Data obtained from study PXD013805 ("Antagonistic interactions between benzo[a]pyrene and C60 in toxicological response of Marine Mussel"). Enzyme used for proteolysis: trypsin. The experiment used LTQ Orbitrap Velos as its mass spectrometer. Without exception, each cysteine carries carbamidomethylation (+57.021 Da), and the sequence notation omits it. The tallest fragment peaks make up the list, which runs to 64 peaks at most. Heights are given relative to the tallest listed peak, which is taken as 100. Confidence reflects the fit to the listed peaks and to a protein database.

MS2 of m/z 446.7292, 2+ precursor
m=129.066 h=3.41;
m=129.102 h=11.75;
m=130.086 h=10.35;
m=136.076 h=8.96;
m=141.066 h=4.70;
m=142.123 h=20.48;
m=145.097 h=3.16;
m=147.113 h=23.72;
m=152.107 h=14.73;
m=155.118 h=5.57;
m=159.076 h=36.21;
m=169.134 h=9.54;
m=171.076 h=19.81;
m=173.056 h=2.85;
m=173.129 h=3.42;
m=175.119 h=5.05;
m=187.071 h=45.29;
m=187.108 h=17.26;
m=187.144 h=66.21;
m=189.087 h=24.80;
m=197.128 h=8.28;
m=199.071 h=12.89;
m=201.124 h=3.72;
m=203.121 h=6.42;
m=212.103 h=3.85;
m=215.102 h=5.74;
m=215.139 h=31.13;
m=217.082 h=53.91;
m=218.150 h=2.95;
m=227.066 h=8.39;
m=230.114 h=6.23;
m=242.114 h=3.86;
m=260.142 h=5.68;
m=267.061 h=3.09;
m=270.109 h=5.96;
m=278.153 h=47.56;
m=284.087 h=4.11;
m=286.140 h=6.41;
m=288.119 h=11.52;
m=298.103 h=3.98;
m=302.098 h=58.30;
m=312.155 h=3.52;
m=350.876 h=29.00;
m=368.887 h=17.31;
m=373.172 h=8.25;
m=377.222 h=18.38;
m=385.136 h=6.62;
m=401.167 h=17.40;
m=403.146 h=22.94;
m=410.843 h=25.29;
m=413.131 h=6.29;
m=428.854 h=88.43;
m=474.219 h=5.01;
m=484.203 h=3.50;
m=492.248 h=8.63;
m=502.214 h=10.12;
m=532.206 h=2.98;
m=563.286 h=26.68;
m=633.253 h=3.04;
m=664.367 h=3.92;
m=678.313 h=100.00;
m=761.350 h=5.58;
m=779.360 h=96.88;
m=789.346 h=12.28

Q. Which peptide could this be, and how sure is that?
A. LTDADVMK [0.99]

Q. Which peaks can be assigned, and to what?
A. [(129.102, "y1-18"), (130.086, "y1-17"), (147.113, "y1"), (187.144, "a2"), (197.128, "b2-18"), (215.139, "b2"), (260.142, "y2-18"), (270.109, "int(TDA-18)"), (278.153, "y2"), (286.140, "int(ADV)"), (288.119, "int(TDA)"), (302.098, "int(DAD)"), (312.155, "b3-18"), (377.222, "y3"), (401.167, "int(DADV)"), (403.146, "int(TDAD)"), (492.248, "y4"), (563.286, "y5"), (678.313, "y6"), (761.350, "y7-18"), (779.360, "y7")]

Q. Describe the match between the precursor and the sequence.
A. Referenced to the computed m/z of 446.7259, the error is +7.5 ppm.

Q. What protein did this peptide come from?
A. ATP synthase subunit alpha (MGAL_10B056553, A0A8B6CRC1), residues 261 to 268.

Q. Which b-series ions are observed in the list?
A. b2.

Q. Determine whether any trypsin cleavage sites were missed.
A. Count: 0.